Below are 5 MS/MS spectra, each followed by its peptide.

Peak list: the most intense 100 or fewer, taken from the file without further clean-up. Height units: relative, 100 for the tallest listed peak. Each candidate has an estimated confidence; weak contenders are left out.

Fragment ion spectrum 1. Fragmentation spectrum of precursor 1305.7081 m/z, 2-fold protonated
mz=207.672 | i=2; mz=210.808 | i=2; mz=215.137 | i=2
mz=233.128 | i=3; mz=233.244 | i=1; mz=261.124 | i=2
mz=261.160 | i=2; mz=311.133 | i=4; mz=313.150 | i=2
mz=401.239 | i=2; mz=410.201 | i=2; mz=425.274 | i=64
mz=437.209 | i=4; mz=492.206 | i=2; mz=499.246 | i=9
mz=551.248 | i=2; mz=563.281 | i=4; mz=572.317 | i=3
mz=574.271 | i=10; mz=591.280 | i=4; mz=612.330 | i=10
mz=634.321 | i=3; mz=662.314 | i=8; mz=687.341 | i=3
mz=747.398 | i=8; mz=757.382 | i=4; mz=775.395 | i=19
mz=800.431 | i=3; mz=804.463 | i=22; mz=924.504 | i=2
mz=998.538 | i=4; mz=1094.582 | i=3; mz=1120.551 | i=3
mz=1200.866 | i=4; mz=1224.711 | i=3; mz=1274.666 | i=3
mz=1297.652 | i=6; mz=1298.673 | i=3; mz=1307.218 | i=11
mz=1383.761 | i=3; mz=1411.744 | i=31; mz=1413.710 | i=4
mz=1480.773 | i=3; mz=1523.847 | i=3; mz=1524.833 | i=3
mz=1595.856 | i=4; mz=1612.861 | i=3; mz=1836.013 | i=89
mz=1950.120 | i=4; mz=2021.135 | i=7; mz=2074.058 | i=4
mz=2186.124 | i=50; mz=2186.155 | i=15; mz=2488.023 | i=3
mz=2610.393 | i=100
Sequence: YPSGSVALPSQWLLIGHHELPPVL
Probability correct: 90%
Modified residues: none
Matched intensity: 71%
Protein's organism: Homo sapiens
Neutral mass: 2609.402 Da
Interpreted peaks: y4 (425.274); y7 (804.463); y9 (998.538); y11 (1224.711); y13 (1523.847); y16 (1836.013); b2 (261.124); b5 (492.206); b6 (591.280); b7 (662.314); b8 (775.395); b15 (1612.861); b20 (2186.124); b8-H2O (757.382); b15-NH3 (1595.856); a2 (233.128); a6 (563.281); a7 (634.321); a8 (747.398); precursor (2610.393); int(PSQ) (313.150); int(PSGSVA) (499.246)

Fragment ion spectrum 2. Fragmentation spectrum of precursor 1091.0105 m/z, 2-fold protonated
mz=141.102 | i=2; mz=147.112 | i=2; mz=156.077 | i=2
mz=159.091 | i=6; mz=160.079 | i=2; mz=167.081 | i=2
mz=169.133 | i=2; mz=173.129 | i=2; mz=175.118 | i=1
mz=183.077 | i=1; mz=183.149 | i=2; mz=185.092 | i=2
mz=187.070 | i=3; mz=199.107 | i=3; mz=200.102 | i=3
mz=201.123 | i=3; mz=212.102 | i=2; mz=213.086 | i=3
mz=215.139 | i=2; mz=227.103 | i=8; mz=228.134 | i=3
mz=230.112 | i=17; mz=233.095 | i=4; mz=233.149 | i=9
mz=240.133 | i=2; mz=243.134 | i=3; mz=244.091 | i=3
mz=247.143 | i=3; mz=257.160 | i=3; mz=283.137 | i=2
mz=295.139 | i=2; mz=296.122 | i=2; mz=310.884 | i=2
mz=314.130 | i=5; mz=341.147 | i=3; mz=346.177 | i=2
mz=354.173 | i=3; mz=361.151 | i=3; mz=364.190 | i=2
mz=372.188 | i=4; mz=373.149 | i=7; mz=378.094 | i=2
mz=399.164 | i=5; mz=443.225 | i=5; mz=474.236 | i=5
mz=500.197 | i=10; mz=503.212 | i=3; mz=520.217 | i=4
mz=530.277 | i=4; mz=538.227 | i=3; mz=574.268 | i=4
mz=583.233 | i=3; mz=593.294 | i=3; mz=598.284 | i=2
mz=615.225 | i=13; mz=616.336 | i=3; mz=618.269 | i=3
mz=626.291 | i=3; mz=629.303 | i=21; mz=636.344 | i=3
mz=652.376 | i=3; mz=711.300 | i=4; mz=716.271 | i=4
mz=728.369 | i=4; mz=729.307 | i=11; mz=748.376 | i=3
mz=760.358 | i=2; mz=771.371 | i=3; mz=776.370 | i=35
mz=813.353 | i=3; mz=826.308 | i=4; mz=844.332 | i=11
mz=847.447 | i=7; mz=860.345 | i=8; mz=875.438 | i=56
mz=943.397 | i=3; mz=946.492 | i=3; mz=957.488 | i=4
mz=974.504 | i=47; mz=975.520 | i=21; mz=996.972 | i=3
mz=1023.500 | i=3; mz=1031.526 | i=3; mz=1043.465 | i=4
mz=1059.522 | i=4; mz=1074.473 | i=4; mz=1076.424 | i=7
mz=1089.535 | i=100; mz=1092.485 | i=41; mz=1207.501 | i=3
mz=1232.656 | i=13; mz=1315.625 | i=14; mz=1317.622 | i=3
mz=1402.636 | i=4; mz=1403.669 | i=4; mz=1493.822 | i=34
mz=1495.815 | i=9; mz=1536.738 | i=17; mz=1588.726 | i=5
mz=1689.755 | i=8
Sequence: KQDAWFVVDPESGETQMTL
Probability correct: 99%
Modified residues: none
Matched intensity: 43%
Protein's organism: Homo sapiens
Neutral mass: 2180.006 Da
Interpreted peaks: y2 (233.149); y3 (364.190); y5 (593.294); y11 (1207.501); b2 (257.160); b3 (372.188); b4 (443.225); b5 (629.303); b6 (776.370); b7 (875.438); b8 (974.504); b11 (1315.625); b14 (1588.726); b15 (1689.755); y2-H2O (215.139); y3-H2O (346.177); y4-H2O (474.236); y10-H2O (1074.473); b2-NH3 (240.133); b3-H2O (354.173); b8-NH3 (957.488); a6 (748.376); a7 (847.447); int(DP-CO) (185.092); int(DA) (187.070); int(PE-CO) (199.107); int(TQ-H2O) (212.102); int(DP) (213.086); int(PE) (227.103); int(TQ) (230.112); int(MT) (233.095); int(QD) (244.091); int(FV) (247.143); int(TQM) (361.151); int(DAW) (373.149); int(PESGE) (500.197); int(DAWF) (520.217); imm W (159.091)

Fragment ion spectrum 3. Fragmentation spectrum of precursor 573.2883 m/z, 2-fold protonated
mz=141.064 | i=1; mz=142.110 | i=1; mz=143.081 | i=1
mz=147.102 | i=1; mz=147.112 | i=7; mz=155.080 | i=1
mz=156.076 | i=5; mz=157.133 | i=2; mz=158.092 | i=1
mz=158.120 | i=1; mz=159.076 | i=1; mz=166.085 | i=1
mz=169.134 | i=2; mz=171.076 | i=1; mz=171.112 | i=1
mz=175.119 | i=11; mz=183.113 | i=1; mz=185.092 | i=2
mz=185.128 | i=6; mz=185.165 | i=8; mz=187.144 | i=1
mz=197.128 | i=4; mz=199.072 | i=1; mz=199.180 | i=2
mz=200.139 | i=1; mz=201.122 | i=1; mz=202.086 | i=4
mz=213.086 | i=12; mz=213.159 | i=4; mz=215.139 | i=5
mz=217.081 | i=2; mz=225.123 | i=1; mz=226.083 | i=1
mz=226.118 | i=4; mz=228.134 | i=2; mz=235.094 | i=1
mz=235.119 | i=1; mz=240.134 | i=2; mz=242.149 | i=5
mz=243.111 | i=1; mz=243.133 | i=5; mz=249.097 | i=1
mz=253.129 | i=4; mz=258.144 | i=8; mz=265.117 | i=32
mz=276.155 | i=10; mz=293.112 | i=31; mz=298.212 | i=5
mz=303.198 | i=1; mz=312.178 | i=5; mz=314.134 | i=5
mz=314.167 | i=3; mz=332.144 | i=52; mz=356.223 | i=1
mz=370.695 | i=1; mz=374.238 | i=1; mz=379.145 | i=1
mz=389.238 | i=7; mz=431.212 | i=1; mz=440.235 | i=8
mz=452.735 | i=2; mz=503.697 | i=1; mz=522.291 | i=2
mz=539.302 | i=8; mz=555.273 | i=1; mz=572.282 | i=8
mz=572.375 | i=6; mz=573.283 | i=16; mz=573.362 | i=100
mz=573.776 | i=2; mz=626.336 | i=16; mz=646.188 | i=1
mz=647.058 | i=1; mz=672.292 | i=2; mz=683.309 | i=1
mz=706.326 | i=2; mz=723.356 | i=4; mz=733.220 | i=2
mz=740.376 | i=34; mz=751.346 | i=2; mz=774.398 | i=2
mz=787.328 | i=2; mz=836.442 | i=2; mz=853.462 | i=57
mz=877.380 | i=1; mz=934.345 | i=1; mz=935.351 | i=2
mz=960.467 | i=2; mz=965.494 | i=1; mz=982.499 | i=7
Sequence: YELNSVQHR
Probability correct: 99%
Modified residues: none
Matched intensity: 42%
Protein's organism: Homo sapiens
Neutral mass: 1144.562 Da
Interpreted peaks: y1 (175.119); y2 (312.178); y3 (440.235); y4 (539.302); y5 (626.336); y6 (740.376); y6 2+ (370.695); y7 (853.462); y8 (982.499); b2 (293.112); y1-NH3 (158.092); y6-NH3 (723.356); y7-NH3 (836.442); a2 (265.117); precursor 2+ (573.283); int(LN-CO) (200.139); int(EL-CO) (215.139); int(EL-H2O) (225.123); int(LN) (228.134); int(EL) (243.133)

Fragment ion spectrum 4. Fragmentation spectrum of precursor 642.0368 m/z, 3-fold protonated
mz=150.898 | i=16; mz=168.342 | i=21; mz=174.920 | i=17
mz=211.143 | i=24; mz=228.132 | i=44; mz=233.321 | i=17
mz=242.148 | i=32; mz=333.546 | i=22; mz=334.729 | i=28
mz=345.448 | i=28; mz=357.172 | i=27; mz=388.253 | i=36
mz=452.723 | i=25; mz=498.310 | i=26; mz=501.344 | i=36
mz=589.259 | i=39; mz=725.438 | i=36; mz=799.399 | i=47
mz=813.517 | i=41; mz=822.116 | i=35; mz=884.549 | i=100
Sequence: VQTMEPLIQAAQLLQLK
Probability correct: 90%
Modified residues: none
Matched intensity: 62%
Protein's organism: Homo sapiens
Neutral mass: 1923.089 Da
Interpreted peaks: y3 (388.253); y4 (501.344); y7 (813.517); y8 (884.549); b2 (228.132); b5 (589.259); b7 (799.399); y6-NH3 (725.438); int(PL) (211.143); int(IQ) (242.148)

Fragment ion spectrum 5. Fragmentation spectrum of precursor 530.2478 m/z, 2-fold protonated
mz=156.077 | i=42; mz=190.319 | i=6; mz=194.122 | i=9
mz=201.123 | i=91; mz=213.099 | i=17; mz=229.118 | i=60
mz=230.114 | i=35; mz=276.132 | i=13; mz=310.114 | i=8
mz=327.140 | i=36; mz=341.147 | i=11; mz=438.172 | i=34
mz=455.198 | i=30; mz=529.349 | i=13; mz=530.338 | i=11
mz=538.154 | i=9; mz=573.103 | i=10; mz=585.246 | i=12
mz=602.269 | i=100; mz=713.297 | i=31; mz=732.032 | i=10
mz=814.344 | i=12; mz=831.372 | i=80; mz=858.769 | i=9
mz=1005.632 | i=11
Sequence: VETQFQNGH
Probability correct: 99%
Modified residues: none
Matched intensity: 86%
Protein's organism: Homo sapiens
Neutral mass: 1058.481 Da
Interpreted peaks: y1 (156.077); y2 (213.099); y3 (327.140); y4 (455.198); y5 (602.269); y7 (831.372); b2 (229.118); y3-NH3 (310.114); y4-NH3 (438.172); y5-NH3 (585.246); y6-NH3 (713.297); y7-NH3 (814.344); a2 (201.123); int(TQ) (230.114); int(QF) (276.132)

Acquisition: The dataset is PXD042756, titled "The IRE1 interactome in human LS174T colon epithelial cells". Source organism: Homo sapiens. The proteins were cleaved with trypsin. Data acquired on Q Exactive. Fragment peaks have been charge-reduced to 1+ wherever their charge could be determined.